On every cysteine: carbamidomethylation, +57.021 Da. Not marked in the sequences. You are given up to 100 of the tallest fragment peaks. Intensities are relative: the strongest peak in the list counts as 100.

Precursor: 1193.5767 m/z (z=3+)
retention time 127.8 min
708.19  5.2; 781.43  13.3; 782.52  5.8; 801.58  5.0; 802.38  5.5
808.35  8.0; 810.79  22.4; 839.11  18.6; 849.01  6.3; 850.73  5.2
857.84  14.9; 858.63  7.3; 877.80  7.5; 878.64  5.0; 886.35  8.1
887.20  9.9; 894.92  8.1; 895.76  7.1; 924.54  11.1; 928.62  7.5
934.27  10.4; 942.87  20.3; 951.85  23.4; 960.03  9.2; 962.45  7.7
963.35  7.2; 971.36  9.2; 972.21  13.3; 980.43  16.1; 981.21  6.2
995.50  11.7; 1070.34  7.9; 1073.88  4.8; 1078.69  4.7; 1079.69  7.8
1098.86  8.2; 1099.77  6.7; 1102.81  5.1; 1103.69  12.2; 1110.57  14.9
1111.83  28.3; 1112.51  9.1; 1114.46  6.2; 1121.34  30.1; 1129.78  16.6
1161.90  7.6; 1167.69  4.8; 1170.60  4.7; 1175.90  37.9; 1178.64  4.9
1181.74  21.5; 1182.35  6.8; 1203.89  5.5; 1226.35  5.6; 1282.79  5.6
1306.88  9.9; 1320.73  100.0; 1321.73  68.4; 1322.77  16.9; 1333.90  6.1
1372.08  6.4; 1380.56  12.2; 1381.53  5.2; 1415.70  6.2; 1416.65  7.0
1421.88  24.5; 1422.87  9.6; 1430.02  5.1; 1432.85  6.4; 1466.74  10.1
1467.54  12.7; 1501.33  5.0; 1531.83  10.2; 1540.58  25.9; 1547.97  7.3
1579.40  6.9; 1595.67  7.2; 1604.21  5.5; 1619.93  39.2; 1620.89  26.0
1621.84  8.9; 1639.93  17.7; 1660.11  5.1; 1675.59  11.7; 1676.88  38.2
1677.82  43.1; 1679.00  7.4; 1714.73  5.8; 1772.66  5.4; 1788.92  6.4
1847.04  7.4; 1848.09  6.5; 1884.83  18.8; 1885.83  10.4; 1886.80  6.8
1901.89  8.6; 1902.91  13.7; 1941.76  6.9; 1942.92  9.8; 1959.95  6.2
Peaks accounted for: [(781.43, "y6"), (995.50, "y8"), (1110.57, "y9"), (1320.73, "y11"), (1421.88, "y12"), (1619.93, "y14"), (1676.88, "y15"), (839.11, "y15²⁺"), (1847.04, "y17"), (1380.56, "y25²⁺"), (1466.74, "y27²⁺"), (1540.58, "y28²⁺"), (1639.93, "y30²⁺"), (1675.59, "y31²⁺"), (1432.85, "b13"), (1902.91, "b18"), (951.85, "b18²⁺"), (1959.95, "b19"), (980.43, "b19²⁺"), (1079.69, "b21²⁺"), (1178.64, "b23²⁺"), (1579.40, "b30²⁺"), (802.38, "b8-NH3"), (1415.70, "b13-NH3"), (1942.92, "b19-NH3"), (1121.34, "b22-H2O²⁺"), (782.52, "y6+i"), (1321.73, "y11+i"), (1422.87, "y12+i"), (1620.89, "y14+i"), (1677.82, "y15+i"), (1848.09, "y17+i")]
Leading candidate: QTAAQFGDFHVMVN[Deamidated]NAGLGPTTPIDTITEEQFK
How sure: toss-up, 45%
Alternative assignments: QTAAQFGDFHVMVNN[Deamidated]AGLGPTTPIDTITEEQFK (toss-up, 40%)
These differ only in where the modification sits.
Taxon: Staphylococcus aureus
Neutral mass: 3577.708 Da

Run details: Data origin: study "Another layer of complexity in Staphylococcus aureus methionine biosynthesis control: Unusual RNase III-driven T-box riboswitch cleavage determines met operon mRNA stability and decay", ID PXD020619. The sample derives from Staphylococcus aureus subsp. aureus str. Newman. Experimental condition: strain: Newman; material: cells; medium: chemically defined medium without methionine; treatment: methionine addition after methionine deprivation; dose: 10 mM methionine; time: 60 min after methionine addition; method: Orbitrap Elite, label-free. Enzyme: trypsin. Ions fragmented via CID. MS2 resolution: low (0.5 m/z tolerance).